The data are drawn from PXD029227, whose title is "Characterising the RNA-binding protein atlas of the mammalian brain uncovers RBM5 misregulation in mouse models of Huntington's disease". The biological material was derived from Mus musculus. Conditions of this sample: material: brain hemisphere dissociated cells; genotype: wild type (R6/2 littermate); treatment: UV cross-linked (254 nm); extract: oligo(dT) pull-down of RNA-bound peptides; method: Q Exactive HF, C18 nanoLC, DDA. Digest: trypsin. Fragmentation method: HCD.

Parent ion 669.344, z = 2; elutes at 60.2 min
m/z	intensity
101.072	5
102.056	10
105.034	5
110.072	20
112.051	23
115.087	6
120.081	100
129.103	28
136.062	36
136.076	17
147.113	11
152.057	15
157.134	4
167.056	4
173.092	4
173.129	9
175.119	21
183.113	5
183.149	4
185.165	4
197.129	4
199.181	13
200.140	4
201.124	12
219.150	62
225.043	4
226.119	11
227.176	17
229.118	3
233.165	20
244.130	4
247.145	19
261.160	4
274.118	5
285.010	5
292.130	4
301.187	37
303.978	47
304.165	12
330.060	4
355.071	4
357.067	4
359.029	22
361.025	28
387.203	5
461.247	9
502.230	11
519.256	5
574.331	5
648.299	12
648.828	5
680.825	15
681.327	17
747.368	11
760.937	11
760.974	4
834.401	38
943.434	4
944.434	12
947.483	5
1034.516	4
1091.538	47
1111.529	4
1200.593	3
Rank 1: VFGSLSVEW(+31.99)PGK
Conf.: 90%
Chemical formula: C62H92N14O19 | Matched intensity: 50% | Bonds covered: 9 of 11 | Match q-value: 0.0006 | Order not shown by the fragments: V1-F2, P10-G11
Assigned peaks: 102.056 -> imm E, 120.081 -> imm F, 129.103 -> y1-H2O, 147.113 -> y1, 173.129 -> internal-SL-CO, 183.113 -> internal-SL-H2O, 201.124 -> internal-SL, 219.150 -> a2, 229.118 -> internal-VE, 247.145 -> b2, 274.118 -> internal-FGS-H2O, 292.130 -> internal-FGS, 301.187 -> y3, 304.165 -> b3, 502.230 -> y4-NH3, 519.256 -> y4, 648.299 -> y5, 747.368 -> y6, 834.401 -> y7, 947.483 -> y8, 1034.516 -> y9, 1091.538 -> y10